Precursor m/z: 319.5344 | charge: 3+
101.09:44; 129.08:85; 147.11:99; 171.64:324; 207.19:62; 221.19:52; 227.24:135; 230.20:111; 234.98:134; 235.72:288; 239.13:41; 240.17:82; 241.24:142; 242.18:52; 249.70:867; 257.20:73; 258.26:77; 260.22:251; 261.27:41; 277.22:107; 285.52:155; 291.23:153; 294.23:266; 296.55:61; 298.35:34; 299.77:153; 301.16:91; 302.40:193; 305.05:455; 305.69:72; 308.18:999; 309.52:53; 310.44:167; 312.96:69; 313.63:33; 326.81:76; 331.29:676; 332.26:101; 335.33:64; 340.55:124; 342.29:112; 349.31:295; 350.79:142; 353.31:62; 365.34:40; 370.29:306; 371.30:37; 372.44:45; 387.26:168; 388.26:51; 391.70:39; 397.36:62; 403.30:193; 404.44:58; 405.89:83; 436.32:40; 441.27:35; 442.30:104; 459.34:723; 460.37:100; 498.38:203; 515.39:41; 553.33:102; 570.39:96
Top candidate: KQIQQALK, probability 99%
Modified residues: none
Formula: C42H77N13O12
Monoisotopic mass: 955.5815 Da
Precursor mass error: -0.1 ppm
Share of listed intensity explained: 45%
Backbone bonds with an ion: 6 of 7
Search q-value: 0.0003
Peak identities:
147.11 → y1+ +K
260.22 → y2+ +L
331.29 → y3+ +A
459.34 → y4+ +Q
230.20 → y4++
294.23 → y5++ +Q
350.79 → y6++ +I
257.20 → b2+ +KQ
370.29 → b3+ +I
498.38 → b4+ +Q
249.70 → b4++
349.31 → b6++ +QA
405.89 → b7++ +L
570.39 → y5-NH3+
240.17 → b2-NH3+
342.29 → a3+
129.08 → b2++ or y1-H2O+
371.30 → b3+ iso1
460.37 → y4+ iso1

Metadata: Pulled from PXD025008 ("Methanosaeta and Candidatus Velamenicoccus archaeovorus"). enzyme=trypsin. The measurements used LTQ Orbitrap Velos as the mass spectrometer and CID for fragmentation. Expect fragment mass errors of up to 0.5 m/z.